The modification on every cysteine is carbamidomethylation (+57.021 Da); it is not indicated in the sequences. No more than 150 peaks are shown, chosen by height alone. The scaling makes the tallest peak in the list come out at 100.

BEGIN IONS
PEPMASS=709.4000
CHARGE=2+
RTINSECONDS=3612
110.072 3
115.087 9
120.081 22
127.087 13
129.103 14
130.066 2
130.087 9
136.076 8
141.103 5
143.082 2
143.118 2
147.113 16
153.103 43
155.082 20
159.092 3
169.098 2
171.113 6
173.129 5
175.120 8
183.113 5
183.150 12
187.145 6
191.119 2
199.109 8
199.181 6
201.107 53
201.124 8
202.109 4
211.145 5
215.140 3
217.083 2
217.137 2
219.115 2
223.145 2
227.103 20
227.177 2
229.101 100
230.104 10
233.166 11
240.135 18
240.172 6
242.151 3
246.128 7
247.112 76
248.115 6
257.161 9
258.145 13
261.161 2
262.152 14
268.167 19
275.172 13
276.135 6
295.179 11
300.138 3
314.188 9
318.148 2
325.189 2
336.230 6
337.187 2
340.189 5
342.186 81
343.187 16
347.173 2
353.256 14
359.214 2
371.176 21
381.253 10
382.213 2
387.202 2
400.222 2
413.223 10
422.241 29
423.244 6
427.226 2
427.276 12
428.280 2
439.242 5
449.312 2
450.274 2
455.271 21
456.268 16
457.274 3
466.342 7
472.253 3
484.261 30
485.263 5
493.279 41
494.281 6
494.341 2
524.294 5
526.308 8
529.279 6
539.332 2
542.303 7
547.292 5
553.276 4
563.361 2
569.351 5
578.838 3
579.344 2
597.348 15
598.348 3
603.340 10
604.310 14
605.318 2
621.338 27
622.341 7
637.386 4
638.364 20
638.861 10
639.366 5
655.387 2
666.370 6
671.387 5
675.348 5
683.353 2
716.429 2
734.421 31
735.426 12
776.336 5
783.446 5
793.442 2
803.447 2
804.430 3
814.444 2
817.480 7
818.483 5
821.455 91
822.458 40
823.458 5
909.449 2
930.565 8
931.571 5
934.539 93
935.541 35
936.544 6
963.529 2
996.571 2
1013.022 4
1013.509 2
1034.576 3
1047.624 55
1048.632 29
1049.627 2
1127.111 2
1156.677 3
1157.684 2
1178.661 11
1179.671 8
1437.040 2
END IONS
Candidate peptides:
1. AAPMILSLQAFQK 0.99
Elemental formula: C65H108N16O17S
Precursor error: +3.9 ppm
Explained intensity: 69%
Organism: Homo sapiens
Order not shown by the fragments: none
Peak labels: 147.113 y1 | 275.172 y2 | 422.241 y3 | 493.279 y4 | 621.338 y5 | 734.421 y6 | 821.455 y7 | 934.539 y8 | 1047.624 y9 | 1178.661 y10 | 638.364 y11 2+ | 143.082 b2 | 240.135 b3 | 371.176 b4 | 484.261 b5 | 597.348 b6 | 129.103 y1-H2O | 130.087 y1-NH3 | 257.161 y2-H2O | 258.145 y2-NH3 | 604.310 y5-NH3 | 803.447 y7-H2O | 804.430 y7-NH3 | 666.370 b7-H2O | 115.087 a2 | 456.268 a5 | 569.351 a6 | 141.103 int(AP-CO) | 169.098 int(AP) | 173.129 int(LS-CO) | 183.113 int(LS-H2O) | 191.119 int(AF-CO) | 199.181 int(IL-CO) | 201.107 int(PM-CO) | 201.124 int(LS) | 219.115 int(AF) | 227.177 int(IL) | 229.101 int(PM) | 242.151 int(LQ) | 276.135 int(FQ) | 300.138 int(APM) | 342.186 int(PMI) | 347.173 int(QAF) | 400.222 int(SLQA) | 413.223 int(APMI) | 455.271 int(PMIL) | 542.303 int(PMILS) | 655.387 int(PMILSL) | 120.081 imm(F) | 202.109 int(PM-CO) 13C | 230.104 int(PM) 13C | 343.187 int(PMI) 13C | 423.244 y3 13C | 457.274 a5 13C | 485.263 b5 13C | 494.281 y4 13C | 598.348 b6 13C | 605.318 y5-NH3 13C | 622.341 y5 13C | 638.861 y11 2+ 13C | 639.366 y11 2+ 13C2 | 735.426 y6 13C | 822.458 y7 13C | 823.458 y7 13C2 | 935.541 y8 13C | 936.544 y8 13C2 | 1048.632 y9 13C | 1049.627 y9 13C2 | 1179.671 y10 13C

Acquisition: In terms of species, the sample is from Homo sapiens. Precursor fragmentation: HCD.